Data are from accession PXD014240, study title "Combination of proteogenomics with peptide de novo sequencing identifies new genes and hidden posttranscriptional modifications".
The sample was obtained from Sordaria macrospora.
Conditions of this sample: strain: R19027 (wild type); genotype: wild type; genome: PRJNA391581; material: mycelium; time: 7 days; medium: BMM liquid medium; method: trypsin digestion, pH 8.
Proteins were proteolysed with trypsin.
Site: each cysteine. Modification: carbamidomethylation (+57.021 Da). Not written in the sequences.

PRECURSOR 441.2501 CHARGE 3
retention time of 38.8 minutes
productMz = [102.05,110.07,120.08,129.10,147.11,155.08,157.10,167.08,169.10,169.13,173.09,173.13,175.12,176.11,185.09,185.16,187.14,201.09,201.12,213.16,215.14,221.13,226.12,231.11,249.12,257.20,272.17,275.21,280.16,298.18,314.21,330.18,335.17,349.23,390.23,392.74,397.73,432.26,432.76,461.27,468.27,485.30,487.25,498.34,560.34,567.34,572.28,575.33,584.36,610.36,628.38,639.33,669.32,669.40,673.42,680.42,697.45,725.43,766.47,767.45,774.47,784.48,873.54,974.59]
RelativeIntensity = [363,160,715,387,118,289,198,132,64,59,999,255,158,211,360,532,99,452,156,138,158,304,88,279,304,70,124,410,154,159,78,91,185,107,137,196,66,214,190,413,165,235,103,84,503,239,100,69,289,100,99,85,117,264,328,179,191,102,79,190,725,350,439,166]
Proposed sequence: AEFTVTLVADKK (99%)
PTMs: none
Chemical formula: C60H100N14O19
Calculated monoisotopic mass: 1320.7289 Da
Matched intensity: 40%
Backbone bonds with an ion: 10 of 11
Protein match: Aminopeptidase (SMACR_00380, A0A8S8ZP02)
Residues: 261-272
Precursor neutral mass: 1320.728 Da
Matched peaks:
| m/z | ion |
|---|---|
| 147.11 | y1 |
| 275.21 | y2 |
| 390.23 | y3 |
| 461.27 | y4 |
| 560.34 | y5 |
| 673.42 | y6 |
| 774.47 | y7 |
| 873.54 | y8 |
| 974.59 | y9 |
| 201.09 | b2 |
| 129.10 | y1-H2O |
| 257.20 | y2-H2O |
| 173.09 | a2 |
| 314.21 | int VTL |
| 120.08 | F immonium |